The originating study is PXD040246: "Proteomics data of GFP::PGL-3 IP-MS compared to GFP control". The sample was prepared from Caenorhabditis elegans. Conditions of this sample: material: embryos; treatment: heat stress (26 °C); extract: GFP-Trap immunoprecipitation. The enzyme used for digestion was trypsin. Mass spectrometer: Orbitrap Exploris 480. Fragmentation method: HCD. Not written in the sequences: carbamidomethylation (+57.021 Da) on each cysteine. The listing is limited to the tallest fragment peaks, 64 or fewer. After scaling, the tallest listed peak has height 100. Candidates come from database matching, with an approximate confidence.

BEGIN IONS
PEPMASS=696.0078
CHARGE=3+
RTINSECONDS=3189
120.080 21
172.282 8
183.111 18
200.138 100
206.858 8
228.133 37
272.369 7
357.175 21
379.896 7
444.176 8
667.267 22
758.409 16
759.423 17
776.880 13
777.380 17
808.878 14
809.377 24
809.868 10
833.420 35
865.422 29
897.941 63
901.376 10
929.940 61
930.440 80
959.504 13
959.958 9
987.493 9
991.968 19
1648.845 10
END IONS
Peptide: NLEIFRPFPASFEDM[+15.9949]TR, 0.90
PTMs: oxidation on M15
Formula: C94H140N24O28S
Monoisotopic mass: 2084.9990 Da
Mass error: +1.2 ppm
Explained intensity: 77%
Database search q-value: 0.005
Precursor neutral mass: 2085.002 Da
Fragment matches: imm. F (120.08) | a2 (200.14) | b2 (228.13) | b3 (357.18) | y5 (667.27) | y13-CH4SO++ (776.88) | y13-CH4SO++ isotope (777.38) | y13++ (808.88) | y13++ isotope (809.38) | y14-CH4SO++ (833.42) | y14++ (865.42) | y15-CH4SO++ (897.94) | y7 (901.38) | y15++ (929.94) | y15++ isotope (930.44)